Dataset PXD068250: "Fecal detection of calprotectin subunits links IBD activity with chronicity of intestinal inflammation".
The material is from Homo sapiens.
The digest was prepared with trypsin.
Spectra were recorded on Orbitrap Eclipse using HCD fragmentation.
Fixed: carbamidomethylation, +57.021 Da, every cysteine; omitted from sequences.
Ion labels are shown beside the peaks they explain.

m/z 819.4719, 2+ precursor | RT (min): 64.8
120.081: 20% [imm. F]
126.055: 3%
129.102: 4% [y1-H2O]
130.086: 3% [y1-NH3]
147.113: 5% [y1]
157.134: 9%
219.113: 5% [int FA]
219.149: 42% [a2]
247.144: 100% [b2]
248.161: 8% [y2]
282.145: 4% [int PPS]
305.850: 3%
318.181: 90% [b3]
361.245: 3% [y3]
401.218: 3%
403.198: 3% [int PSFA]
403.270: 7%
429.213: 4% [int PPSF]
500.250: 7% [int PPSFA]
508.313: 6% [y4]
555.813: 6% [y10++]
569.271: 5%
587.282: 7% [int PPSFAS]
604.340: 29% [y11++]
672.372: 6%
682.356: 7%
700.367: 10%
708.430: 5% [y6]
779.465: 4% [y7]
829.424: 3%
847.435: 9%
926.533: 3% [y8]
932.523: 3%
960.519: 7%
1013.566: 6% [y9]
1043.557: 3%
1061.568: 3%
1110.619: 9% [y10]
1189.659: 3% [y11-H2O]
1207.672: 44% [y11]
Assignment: VFAIPPSFASIFLTK (confidence 99%)
Chemical formula: C82H124N16O19
Matched intensity: 84%
Bonds covered: 12 of 14
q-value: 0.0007
Stretches of unproven order: V1-F2, S10-I11